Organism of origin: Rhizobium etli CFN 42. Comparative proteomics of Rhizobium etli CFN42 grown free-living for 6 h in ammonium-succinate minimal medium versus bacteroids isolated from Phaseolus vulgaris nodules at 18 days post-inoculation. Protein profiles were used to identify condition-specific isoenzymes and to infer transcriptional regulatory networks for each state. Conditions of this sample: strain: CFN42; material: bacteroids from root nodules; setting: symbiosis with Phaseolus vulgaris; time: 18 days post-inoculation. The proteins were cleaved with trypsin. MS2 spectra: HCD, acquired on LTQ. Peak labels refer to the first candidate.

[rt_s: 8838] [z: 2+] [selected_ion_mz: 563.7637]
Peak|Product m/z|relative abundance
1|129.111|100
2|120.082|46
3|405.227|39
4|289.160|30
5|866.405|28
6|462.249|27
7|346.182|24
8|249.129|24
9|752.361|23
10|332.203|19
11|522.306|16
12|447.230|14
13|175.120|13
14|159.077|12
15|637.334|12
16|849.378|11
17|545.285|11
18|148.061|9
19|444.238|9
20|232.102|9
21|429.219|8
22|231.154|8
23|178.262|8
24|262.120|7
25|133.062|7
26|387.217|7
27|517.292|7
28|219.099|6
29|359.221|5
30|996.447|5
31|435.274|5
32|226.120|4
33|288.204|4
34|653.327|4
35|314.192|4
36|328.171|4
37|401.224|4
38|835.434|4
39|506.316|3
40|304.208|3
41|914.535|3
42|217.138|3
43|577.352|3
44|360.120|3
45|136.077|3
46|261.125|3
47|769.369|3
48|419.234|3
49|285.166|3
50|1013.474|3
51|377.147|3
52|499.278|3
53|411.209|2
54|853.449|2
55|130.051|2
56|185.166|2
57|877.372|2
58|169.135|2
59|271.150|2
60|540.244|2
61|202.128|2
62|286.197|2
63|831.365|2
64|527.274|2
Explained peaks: 175.12 y1, 288.20 y2, 435.27 y3, 522.31 y4, 637.33 y5, 752.36 y6, 866.41 y7, 1013.47 y8, 261.13 b2, 849.38 y7-17, 996.45 y8-17, 377.15 int(FND), 120.08 F immonium
Candidates:
1) (ac)-AFNDDSFIR (0.99)
Modified residues: acetylation on the N-terminus | Theoretical neutral mass: 1125.5091 Da | Matched intensity: 27% | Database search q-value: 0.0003 | Taxon: Rhizobium etli | Measured neutral mass: 1125.513 Da | Stretches of unproven order: none